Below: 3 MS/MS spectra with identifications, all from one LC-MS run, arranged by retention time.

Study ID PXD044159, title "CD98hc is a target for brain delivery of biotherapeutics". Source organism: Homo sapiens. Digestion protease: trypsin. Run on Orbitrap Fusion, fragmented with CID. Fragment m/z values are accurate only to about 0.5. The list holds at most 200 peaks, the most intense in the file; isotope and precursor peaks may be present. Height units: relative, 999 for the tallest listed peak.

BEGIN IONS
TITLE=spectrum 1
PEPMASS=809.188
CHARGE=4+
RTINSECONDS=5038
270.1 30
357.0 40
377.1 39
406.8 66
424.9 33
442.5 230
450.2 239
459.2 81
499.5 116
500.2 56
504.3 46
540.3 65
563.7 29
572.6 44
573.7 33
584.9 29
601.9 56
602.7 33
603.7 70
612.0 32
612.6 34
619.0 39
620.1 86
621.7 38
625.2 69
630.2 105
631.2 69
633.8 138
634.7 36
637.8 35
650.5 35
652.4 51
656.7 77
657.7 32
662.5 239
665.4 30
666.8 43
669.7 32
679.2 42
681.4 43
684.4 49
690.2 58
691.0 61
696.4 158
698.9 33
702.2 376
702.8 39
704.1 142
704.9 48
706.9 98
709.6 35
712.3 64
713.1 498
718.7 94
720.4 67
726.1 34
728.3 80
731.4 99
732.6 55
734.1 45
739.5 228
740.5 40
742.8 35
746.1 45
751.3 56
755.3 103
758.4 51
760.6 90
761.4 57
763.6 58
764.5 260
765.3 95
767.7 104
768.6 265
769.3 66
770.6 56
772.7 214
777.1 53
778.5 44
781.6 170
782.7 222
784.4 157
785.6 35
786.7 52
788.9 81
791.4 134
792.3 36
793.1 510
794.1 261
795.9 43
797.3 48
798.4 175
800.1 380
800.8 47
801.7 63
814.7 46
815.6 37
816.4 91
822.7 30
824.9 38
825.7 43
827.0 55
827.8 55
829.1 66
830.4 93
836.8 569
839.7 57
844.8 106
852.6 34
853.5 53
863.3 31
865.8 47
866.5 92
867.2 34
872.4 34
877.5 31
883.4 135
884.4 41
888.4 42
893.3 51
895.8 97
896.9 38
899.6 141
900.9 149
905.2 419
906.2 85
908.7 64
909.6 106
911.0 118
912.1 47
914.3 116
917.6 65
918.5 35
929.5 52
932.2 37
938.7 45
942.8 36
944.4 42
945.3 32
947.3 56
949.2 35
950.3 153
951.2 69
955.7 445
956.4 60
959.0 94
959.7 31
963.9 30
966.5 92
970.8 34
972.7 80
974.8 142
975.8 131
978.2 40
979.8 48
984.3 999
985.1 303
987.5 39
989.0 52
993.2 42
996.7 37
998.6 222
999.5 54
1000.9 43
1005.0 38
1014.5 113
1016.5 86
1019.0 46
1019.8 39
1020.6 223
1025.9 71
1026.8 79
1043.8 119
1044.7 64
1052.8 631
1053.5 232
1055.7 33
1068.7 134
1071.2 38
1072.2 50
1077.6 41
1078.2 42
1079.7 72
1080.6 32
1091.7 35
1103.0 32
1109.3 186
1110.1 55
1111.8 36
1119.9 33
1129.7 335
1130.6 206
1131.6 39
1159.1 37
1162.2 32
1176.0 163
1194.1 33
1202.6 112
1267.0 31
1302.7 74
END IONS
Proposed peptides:
* [TMT6plex]-EASITVSVLHGTHSGPSYTPVPGSTRPIR isolated at M+1 0.99
Elemental formula: C139[13C]4H231N40[15N]O44; Monoisotopic mass: 3231.7203 Da; Organism: Homo sapiens
Fragment assignments: 442.5 [y8++] | 630.2 [b4] | 662.5 [b11++] | 702.2 [y20+++] | 713.1 [b12++] | 731.4 [b5] | 732.6 [b5 isotope] | 764.5 [y14++] | 781.6 [b13++] | 793.1 [y15++] | 830.4 [b6] | 836.8 [y16++] | 866.5 [y8-NH3] | 883.4 [y8] | 884.4 [y8 isotope] | 899.6 [b7-H2O] | 905.2 [y17++] | 917.6 [b7] | 918.5 [b7 isotope] | 955.7 [y18++] | 959.0 [y28+++] | 984.3 [y19++] | 998.6 [b8-H2O] | 999.5 [b8-H2O isotope] | 1016.5 [b8] | 1052.8 [y20++] | 1068.7 [b19-H2O++] | 1079.7 [y10] | 1080.6 [y10 isotope] | 1109.3 [y21++] | 1129.7 [b9] | 1130.6 [b9 isotope] | 1176.0 [b21++] | 1202.6 [y23++]

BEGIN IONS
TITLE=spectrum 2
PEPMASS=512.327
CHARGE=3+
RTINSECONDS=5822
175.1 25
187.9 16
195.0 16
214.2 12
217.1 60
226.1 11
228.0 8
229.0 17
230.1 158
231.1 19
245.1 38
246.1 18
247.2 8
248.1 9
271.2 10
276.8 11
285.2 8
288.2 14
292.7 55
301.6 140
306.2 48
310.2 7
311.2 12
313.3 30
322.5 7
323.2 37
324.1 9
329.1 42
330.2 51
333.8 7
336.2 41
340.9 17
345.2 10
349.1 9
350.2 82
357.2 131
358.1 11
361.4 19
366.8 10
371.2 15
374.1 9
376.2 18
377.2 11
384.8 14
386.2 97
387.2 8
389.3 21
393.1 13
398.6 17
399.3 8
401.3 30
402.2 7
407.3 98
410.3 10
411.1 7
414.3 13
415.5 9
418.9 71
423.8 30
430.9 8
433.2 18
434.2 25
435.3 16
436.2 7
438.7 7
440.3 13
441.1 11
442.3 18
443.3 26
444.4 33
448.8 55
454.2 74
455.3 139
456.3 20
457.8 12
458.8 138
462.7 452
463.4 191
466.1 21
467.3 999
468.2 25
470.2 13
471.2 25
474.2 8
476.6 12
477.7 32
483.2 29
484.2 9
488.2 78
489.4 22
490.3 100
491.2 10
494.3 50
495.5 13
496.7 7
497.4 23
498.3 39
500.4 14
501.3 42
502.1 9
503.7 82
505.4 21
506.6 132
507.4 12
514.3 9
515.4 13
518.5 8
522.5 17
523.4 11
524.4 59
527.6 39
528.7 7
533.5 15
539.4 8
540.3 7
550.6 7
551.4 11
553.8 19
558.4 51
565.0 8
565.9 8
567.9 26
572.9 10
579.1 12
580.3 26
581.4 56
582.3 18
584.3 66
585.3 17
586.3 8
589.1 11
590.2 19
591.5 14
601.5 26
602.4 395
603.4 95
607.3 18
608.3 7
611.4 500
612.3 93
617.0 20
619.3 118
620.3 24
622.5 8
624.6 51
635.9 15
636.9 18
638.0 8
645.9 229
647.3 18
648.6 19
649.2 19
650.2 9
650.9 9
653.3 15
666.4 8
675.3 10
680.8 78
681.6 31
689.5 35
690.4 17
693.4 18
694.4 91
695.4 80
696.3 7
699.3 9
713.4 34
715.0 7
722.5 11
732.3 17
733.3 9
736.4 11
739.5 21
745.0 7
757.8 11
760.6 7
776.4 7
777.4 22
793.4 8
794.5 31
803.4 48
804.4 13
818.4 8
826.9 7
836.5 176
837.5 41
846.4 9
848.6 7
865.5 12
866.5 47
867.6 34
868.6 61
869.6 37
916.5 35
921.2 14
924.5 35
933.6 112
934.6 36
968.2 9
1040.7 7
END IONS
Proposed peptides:
* FPK[TMT6plex]PPQPIILR 0.99
Elemental formula: C72[13C]4H124N17[15N]O15; Monoisotopic mass: 1533.9598 Da; Organism: Homo sapiens
Fragment assignments: 175.1 [y1] | 217.1 [a2] | 245.1 [b2] | 301.6 [b3++] | 306.2 [y5++] | 350.2 [b4++] | 401.3 [y3] | 402.2 [y3 isotope] | 418.9 [y7++] | 462.7 [b6++] | 467.3 [y8++] | 506.6 [p-H2O+++] | 567.9 [b8++] | 602.4 [b3] | 603.4 [b3 isotope] | 611.4 [y5] | 612.3 [y5 isotope] | 645.9 [y9++] | 694.4 [y10++] | 739.5 [y6] | 836.5 [y7] | 837.5 [y7 isotope] | 924.5 [b6] | 933.6 [y8] | 934.6 [y8 isotope]

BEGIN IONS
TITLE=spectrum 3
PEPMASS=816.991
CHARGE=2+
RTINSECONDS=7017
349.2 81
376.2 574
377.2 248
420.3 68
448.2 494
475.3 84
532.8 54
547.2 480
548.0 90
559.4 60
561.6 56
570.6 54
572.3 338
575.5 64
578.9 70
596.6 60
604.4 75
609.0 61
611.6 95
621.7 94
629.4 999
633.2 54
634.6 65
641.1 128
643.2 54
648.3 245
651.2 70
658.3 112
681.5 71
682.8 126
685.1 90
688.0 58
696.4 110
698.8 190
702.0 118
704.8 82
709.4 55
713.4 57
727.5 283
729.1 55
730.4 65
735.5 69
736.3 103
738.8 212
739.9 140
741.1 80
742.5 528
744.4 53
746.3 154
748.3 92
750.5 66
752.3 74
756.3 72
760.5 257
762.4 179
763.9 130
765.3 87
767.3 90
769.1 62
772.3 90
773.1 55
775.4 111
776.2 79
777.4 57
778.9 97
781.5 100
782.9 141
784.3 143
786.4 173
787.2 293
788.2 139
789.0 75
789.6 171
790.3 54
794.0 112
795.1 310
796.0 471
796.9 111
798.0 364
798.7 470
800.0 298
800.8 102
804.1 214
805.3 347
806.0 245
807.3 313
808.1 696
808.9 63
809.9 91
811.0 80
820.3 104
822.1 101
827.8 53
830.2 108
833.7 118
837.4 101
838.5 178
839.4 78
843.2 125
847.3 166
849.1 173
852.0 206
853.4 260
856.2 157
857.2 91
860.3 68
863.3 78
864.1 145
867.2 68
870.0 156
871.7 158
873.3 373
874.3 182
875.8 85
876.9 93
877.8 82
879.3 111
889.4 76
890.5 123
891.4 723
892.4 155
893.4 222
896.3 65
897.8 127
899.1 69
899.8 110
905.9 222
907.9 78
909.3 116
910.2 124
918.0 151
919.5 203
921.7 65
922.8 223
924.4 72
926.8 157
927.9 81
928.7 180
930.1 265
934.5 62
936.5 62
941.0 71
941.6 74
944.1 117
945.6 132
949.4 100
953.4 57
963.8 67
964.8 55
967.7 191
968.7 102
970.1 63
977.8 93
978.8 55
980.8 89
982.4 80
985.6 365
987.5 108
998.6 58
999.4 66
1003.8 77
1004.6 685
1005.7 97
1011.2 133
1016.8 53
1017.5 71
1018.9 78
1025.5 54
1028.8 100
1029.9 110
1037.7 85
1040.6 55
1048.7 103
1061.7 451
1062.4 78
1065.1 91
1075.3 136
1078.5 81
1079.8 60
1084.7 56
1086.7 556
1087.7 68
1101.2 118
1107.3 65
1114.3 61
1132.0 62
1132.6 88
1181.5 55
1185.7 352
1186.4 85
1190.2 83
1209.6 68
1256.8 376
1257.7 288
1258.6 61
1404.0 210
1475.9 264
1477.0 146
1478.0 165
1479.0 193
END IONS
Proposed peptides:
* [TMT6plex]-FAVTNQ[Deamidated]IGPVK[TMT6plex] 0.98
Elemental formula: C70[13C]8H127N15[15N]2O20; Monoisotopic mass: 1631.9652 Da; Organism: Homo sapiens
Fragment assignments: 349.2 [a1] | 376.2 [y1] | 420.3 [a2] | 448.2 [b2] | 475.3 [y2] | 547.2 [b3] | 572.3 [y3] | 629.4 [y4] | 648.3 [b4] | 742.5 [y5] | 744.4 [b5-H2O] | 762.4 [b5] | 808.1 [p-H2O++] | 871.7 [y6] | 891.4 [b6] | 892.4 [b6 isotope] | 985.6 [y7] | 1004.6 [b7] | 1005.7 [b7 isotope] | 1061.7 [b8] | 1086.7 [y8] | 1087.7 [y8 isotope] | 1185.7 [y9] | 1256.8 [y10]